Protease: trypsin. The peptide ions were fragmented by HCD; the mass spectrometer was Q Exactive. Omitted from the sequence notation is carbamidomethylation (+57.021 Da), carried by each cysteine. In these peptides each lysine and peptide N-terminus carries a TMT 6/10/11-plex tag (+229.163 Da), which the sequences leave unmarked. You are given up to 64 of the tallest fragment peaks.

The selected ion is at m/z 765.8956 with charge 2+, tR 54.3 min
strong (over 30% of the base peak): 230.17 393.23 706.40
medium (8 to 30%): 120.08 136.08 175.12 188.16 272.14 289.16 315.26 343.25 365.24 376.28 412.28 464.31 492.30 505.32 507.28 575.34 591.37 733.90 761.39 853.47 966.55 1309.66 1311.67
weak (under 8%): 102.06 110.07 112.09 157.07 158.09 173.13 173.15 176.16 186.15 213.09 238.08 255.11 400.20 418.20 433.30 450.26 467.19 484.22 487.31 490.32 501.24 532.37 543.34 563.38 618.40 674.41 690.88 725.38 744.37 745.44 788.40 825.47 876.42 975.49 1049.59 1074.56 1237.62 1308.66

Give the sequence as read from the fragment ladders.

The 2+ precursor at m/z 765.8956 corresponds to a neutral mass of 1529.777 Da.

Starting from water plus a proton (19.018), the y series reads from the C-terminus:
y1 175.12: +156.10 = R
y2 289.16: +114.04 = N
y3 418.20: +129.04 = E
Remaining mass between the last y ion and MH+: 1112.58 = a gap of unknown composition

b ladder, read from the N-terminal end, beginning with a proton (1.007):
b1 393.23: +392.22 = Y with the terminal +229.16
b2 492.30: +99.07 = V
b3 591.37: +99.07 = V
b4 706.40: +115.03 = D
b5 853.47: +147.07 = F
b6 966.55: +113.08 = L/I

Given the precursor mass, the b ion at 966.55 and the y ion at 418.20 break bonds that are 147.04 apart: M(+15.99)

Assigned peptide YVVDFLM(ox)ENR, theoretical mass 1529.775 Da. The masses do not tell L from I, so that choice is not read from the ladders.

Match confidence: 0.99
Fragment assignments:
ion	m/z
immonium E	102.06
immonium R-NH3	112.09
immonium F	120.08
immonium Y	136.08
y1-NH3	158.09
y1	175.12
cleaved tag	230.17
y2-NH3	272.14
y2	289.16
a1	365.24
b1	393.23
y3-H2O	400.20
y3	418.20
a2	464.31
b2	492.30
y4-CH4SO	501.24
a3	563.38
b3	591.37
b4	706.40
precursor-CH4SO++	733.90
y6-CH4SO	761.39
a5	825.47
b5	853.47
y7-CH4SO	876.42
b6	966.55
y8-CH4SO	975.49
b7-CH4SO	1049.59
y9-CH4SO	1074.56